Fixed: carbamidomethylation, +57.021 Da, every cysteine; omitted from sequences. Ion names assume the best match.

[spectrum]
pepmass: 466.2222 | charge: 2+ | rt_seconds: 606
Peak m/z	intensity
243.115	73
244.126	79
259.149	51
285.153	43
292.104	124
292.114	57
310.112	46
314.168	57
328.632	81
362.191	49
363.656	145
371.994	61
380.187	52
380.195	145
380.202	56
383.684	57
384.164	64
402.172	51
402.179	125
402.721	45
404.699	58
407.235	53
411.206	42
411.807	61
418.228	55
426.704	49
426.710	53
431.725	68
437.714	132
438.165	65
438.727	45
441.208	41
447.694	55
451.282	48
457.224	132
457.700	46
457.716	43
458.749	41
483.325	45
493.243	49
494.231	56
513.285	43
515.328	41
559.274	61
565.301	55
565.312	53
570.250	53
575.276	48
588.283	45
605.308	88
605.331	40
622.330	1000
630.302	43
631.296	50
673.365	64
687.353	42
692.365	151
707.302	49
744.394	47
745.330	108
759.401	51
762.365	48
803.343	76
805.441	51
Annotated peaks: b3-H2O at 292.104 | b3 at 310.112 | y6++ at 380.195 | b7-H2O++ at 384.164 | y7++ at 437.714 | precursor-H2O++ at 457.224 | precursor-NH3++ at 457.716 | y4 at 565.312 | y5-NH3 at 605.308 | y5 at 622.330 | y6 at 759.401
Proposed sequence: GDHGDRFK - 0.90
Modified residues: none; Elemental formula: C39H58N14O13; Calculated mass: 930.4308 Da; Error: -1.0 ppm; Explained intensity: 38%; Bond coverage: 4 of 7; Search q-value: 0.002; Source protein: pyruvate, phosphate dikinase (NEF87_001511, A0ABY6HRP1); Position in protein: 647-654; Protein's organism: Candidatus Lokiarchaeum; Neutral mass: 930.430 Da; Residues the ladder does not order: D5-K8

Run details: Sampled organism(s): Candidatus Lokiarchaeum ossiferum. Proteolytic enzyme: trypsin. Data acquired on timsTOF HT.